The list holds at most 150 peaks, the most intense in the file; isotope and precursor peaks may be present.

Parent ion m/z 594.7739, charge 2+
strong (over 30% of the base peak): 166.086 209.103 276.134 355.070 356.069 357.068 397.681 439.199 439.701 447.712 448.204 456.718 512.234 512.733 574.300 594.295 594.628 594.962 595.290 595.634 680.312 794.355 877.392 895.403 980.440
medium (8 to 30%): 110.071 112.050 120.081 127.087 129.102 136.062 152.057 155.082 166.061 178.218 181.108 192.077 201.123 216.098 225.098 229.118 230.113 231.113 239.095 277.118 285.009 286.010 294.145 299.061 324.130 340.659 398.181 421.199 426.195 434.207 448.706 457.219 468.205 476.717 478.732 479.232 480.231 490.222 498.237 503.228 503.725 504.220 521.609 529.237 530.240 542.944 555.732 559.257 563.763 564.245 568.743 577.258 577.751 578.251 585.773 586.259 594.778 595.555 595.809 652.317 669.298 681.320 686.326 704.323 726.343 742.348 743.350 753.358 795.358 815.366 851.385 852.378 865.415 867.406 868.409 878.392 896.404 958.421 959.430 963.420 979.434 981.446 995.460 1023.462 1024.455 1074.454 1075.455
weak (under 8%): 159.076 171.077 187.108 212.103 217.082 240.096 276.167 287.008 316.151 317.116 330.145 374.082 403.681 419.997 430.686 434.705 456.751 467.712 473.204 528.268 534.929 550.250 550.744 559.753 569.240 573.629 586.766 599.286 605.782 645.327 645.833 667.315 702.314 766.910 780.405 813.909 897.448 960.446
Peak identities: immonium H = 110.071 | immonium F = 120.081 | y1 = 166.086 | a2 = 181.108 | b2 = 209.103 | internal TQ-18 = 212.103 | internal NT = 216.098 | internal TQ = 230.113 | y2-18 = 276.134 | y2-17 = 277.118 | y2 = 294.145 | b3 = 324.130 | b6^2 = 340.659 | b7^2 = 397.681 | b7^2+i = 398.181 | b8-18^2 = 439.199 | b8-18^2+i = 439.701 | b8^2 = 448.204 | b8^2+i = 448.706 | b4 = 480.231 | b9-18^2 = 503.228 | b9-18^2+i = 503.725 | b9^2 = 512.234 | b9^2+i = 512.733 | y9-18^2 = 550.250 | y9-17^2 = 550.744 | y9^2 = 559.257 | y9^2+i = 559.753 | p-18^2 = 585.773 | p-17^2 = 586.259 | a6 = 652.317 | b6 = 680.312 | b6+i = 681.320 | b7 = 794.355 | b7+i = 795.358 | y7 = 865.415 | a8 = 867.406 | a8+i = 868.409 | b8-18 = 877.392 | b8-18+i = 878.392 | b8 = 895.403 | b8+i = 896.404 | y8-17 = 963.420 | y8 = 980.440 | y8+i = 981.446 | a9 = 995.460 | b9 = 1023.462
Candidate sequences:
1. AHDRAENTQF [almost certain]
PTMs: none
Formula: C49H73N17O18
Precursor error: +1.1 ppm
Cleavages seen: 8 of 9
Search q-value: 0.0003
Protein's organism: Homo sapiens
Neutral mass: 1187.533 Da
Residues the ladder does not order: A5-E6

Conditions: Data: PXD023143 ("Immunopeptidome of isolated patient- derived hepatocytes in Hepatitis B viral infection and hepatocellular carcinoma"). Sample species: Homo sapiens. Recorded for this sample: extract: HLA-I bound peptides (immunoprecipitation). Take into account that no protease digestion was applied to these peptides. Spectra were acquired by HCD fragmentation; the instrument was Orbitrap Fusion Lumos.